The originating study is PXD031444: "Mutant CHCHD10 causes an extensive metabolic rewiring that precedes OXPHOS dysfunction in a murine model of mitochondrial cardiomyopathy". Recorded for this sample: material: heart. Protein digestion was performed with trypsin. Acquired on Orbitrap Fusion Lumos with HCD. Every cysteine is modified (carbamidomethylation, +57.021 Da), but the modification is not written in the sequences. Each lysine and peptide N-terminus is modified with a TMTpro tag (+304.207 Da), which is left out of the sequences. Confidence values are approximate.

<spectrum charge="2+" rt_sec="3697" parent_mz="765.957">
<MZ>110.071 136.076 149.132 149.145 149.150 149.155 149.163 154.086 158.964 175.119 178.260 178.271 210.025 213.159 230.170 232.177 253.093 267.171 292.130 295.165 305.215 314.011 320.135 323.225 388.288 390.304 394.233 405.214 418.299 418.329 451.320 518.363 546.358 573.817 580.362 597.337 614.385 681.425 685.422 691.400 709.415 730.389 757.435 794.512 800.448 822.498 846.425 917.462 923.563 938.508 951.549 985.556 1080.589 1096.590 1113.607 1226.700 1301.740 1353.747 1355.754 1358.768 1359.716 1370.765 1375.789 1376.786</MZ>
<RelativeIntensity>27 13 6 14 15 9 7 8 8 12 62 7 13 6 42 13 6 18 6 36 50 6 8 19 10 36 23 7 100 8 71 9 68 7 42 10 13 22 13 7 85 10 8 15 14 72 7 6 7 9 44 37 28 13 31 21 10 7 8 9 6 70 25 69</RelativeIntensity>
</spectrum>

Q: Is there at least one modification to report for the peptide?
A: No, none to report.

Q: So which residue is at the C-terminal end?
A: Lysine, K.

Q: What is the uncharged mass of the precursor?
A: The calculation (m/z − 1.00728) × 2 returns 1529.899 Da.

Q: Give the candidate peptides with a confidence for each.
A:
#1 LQYLEEK | 99%

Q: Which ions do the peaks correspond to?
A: {"451.320": "y1", "580.362": "y2", "985.556": "y5", "1113.607": "y6", "418.299": "b1", "546.358": "b2", "709.415": "b3", "822.498": "b4", "951.549": "b5", "1080.589": "b6", "1096.590": "y6-17", "691.400": "b3-18", "390.304": "a1", "518.363": "a2", "681.425": "a3", "794.512": "a4", "757.435": "precursor-17^2+", "292.130": "internal QY", "405.214": "internal QYL", "136.076": "Y immonium", "305.215": "whole tag"}